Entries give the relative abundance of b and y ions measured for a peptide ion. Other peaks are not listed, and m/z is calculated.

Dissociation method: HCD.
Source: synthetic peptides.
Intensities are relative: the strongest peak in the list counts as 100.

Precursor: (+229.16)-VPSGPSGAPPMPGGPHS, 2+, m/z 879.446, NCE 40
243.109		27 <y2>
329.239		100 <b1>
340.162		26 <y3>
397.183		17 <y4>
426.291		3 <b2>
454.204		15 <y5>
513.323		9 <b3>
551.257		100 <y6>
570.345		17 <b4>
682.298		8 <y7>
754.430		4 <b6>
779.350		9 <y8>
811.451		21 <b7>
876.403		38 <y9>
882.488		43 <b8>
979.541		2 <b9>
1207.634		2 <b11>

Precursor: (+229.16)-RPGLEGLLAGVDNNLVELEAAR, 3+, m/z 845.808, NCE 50
175.119		100 <y1>
193.639		2 <b1²⁺>
246.156		16 <y2>
270.676		9 <b3²⁺>
280.164		1 <y5²⁺>
317.193		48 <y3>
386.271		53 <b1>
391.740		48 <b5²⁺>
420.250		86 <b6²⁺>
446.236		17 <y4>
476.793		60 <b7²⁺>
483.324		2 <b2>
533.335		47 <b8²⁺>
540.346		8 <b3>
559.320		39 <y5>
568.853		24 <b9²⁺>
597.364		22 <b10²⁺>
646.898		2 <b11²⁺>
653.430		8 <b4>
688.362		28 <y6>
704.411		13 <b12²⁺>
761.433		4 <b13²⁺>
782.472		27 <b5>
787.431		30 <y7>
818.454		2 <b14²⁺>
839.494		53 <b6>
900.515		11 <y8>
952.578		31 <b7>
1014.558		4 <y9>
1065.662		8 <b8>
1128.601		8 <y10>
1136.699		5 <b9>
1193.720		12 <b10>
1407.816		4 <b12>

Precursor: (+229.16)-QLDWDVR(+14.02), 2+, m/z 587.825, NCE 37
189.135		16 <y1>
288.203		100 <y2>
358.229		13 <b1>
471.313		5 <b2>
586.340		21 <b3>
589.309		8 <y4>
704.336		2 <y5>
772.419		2 <b4>
817.420		2 <y6>
887.446		38 <b5>
986.514		2 <b6>

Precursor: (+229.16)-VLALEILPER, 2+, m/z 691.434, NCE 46
175.119		100 <y1>
304.162		4 <y2>
329.239		82 <b1>
401.214		43 <y3>
442.323		57 <b2>
513.360		79 <b3>
514.298		13 <y4>
527.319		1 <y9²⁺>
626.444		53 <b4>
755.486		85 <b5>
868.570		9 <b6>
869.509		6 <y7>
940.546		10 <y8>
981.655		1 <b7>
1053.630		12 <y9>

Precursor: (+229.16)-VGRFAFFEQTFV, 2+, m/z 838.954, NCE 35
265.155		25 <y2>
329.239		9 <b1>
386.260		4 <b2>
454.271		10 <b6²⁺>
527.805		15 <b7²⁺>
542.361		4 <b3>
592.327		71 <b8²⁺>
656.356		100 <b9²⁺>
706.880		65 <b10²⁺>
760.467		3 <b5>
780.414		18 <b11²⁺>
907.535		7 <b6>
1054.604		10 <b7>
1183.646		29 <b8>
1311.705		11 <b9>
1348.668		6 <y11>
1412.752		5 <b10>

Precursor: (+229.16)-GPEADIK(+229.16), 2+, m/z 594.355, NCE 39
287.192		37 <b1>
376.276		59 <y1>
384.244		3 <b2>
451.263		5 <y6²⁺>
489.360		100 <y2>
513.287		27 <b3>
584.324		13 <b4>
604.387		14 <y3>
675.424		19 <y4>
699.351		80 <b5>
804.466		2 <y5>
812.435		12 <b6>
901.519		18 <y6>

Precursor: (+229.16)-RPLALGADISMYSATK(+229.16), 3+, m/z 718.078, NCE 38
334.226		1 <b4²⁺>
376.276		35 <y1>
386.271		6 <b1>
390.768		3 <b5²⁺>
419.279		2 <b6²⁺>
454.798		5 <b7²⁺>
477.323		31 <y2>
512.311		100 <b8²⁺>
548.361		19 <y3>
568.853		13 <b9²⁺>
612.369		33 <b10²⁺>
635.393		40 <y4>
677.889		7 <b11²⁺>
759.421		3 <b12²⁺>
798.456		21 <y5>
837.551		2 <b6>
908.588		1 <b7>
929.496		4 <y6>
1016.528		6 <y7>
1023.615		13 <b8>
1129.612		2 <y8>
1136.699		2 <b9>
1223.731		4 <b10>
1354.771		3 <b11>

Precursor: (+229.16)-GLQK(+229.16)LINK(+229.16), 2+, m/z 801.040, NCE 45
287.192		69 <b1>
376.276		56 <y1>
400.276		61 <b2>
443.300		14 <b4²⁺>
490.319		59 <y2>
499.842		11 <b5²⁺>
528.334		83 <b3>
537.376		2 <y5²⁺>
601.405		2 <y6²⁺>
603.403		33 <y3>
613.405		4 <b7²⁺>
716.487		29 <y4>
885.592		100 <b4>
998.676		50 <b5>
1073.745		7 <y5>
1111.760		16 <b6>
1201.803		3 <y6>
1225.803		15 <b7>

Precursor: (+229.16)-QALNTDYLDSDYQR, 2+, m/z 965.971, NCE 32
175.119		30 <y1>
303.178		6 <y2>
358.229		63 <b1>
429.266		46 <b2>
466.241		96 <y3>
542.350		34 <b3>
581.268		4 <y4>
656.393		26 <b4>
668.300		100 <y5>
757.441		9 <b5>
783.327		9 <y6>
872.468		70 <b6>
896.411		8 <y7>
1035.531		20 <b7>
1059.474		61 <y8>
1148.615		12 <b8>
1174.501		9 <y9>
1263.642		46 <b9>
1275.549		14 <y10>
1350.674		4 <b10>
1389.592		21 <y11>
1465.701		30 <b11>
1502.676		17 <y12>
1573.713		25 <y13>
1628.764		3 <b12>
1756.823		4 <b13>

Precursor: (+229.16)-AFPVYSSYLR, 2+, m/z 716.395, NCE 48
175.119		63 <y1>
288.203		7 <y2>
301.207		100 <b1>
448.276		79 <b2>
451.266		4 <y3>
538.298		6 <y4>
545.328		9 <b3>
625.330		6 <y5>
644.397		33 <b4>
788.394		6 <y6>
807.460		6 <b5>
887.462		3 <y7>
894.492		3 <b6>
984.515		10 <y8>
1131.583		2 <y9>

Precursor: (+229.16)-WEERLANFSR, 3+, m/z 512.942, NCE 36
175.119		44 <y1>
262.151		8 <y2>
409.219		13 <y3>
415.722		25 <b4²⁺>
416.250		21 <b1>
432.246		33 <y7²⁺>
472.264		3 <b5²⁺>
496.767		100 <y8²⁺>
507.782		9 <b6²⁺>
523.262		32 <y4>
545.292		68 <b2>
561.289		10 <y9²⁺>
564.804		51 <b7²⁺>
594.299		48 <y5>
638.338		16 <b8²⁺>
674.335		23 <b3>
681.854		34 <b9²⁺>
707.383		39 <y6>
1128.600		2 <b7>